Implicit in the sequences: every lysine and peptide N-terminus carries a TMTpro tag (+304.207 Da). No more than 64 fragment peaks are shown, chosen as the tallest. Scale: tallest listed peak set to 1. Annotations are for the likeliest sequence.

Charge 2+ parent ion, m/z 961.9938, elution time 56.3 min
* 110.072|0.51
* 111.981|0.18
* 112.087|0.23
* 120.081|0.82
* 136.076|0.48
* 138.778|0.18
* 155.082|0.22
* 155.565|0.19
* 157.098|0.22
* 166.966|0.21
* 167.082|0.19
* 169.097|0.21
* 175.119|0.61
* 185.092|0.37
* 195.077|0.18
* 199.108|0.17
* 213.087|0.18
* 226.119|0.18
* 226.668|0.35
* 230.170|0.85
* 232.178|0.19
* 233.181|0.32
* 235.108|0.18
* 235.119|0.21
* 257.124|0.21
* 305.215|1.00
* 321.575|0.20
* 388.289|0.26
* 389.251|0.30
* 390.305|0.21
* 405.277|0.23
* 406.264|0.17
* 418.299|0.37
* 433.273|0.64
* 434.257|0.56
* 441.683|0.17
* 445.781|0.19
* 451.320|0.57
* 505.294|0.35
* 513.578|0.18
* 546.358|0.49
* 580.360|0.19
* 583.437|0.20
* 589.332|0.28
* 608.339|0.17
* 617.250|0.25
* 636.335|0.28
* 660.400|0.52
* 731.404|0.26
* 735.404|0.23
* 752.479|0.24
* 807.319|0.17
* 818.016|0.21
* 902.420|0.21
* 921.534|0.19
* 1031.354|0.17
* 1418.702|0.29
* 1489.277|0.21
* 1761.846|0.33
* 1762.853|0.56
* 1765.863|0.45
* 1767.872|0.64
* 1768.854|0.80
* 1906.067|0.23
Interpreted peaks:
m/z 112.087: imm R-NH3
m/z 175.119: y1
m/z 305.215: intact tag
m/z 389.251: y3
m/z 406.264: a1
m/z 434.257: b1
m/z 505.294: b2
m/z 589.332: y5
m/z 608.339: a3
m/z 636.335: b3
m/z 731.404: y7
m/z 735.404: b4
m/z 1418.702: y13
Rank 1: EAMVQAEEAAAEITR (almost certain)
Modified residues: only the fixed ones | Formula: C74[13C]7H136N20[15N]2O29S | Calculated monoisotopic mass: 1921.9740 Da | Protein: Nucleolar protein 56 (NOP56, O00567) | Location: 423-437 | Organism: Homo sapiens

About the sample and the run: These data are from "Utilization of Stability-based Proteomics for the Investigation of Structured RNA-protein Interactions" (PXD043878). The biological source of the sample is Homo sapiens. Sample conditions: strain: LNCaP; material: nuclear lysate. The digestion used trypsin. Mass spectrometer: Orbitrap Exploris 480. Fragmentation method: HCD.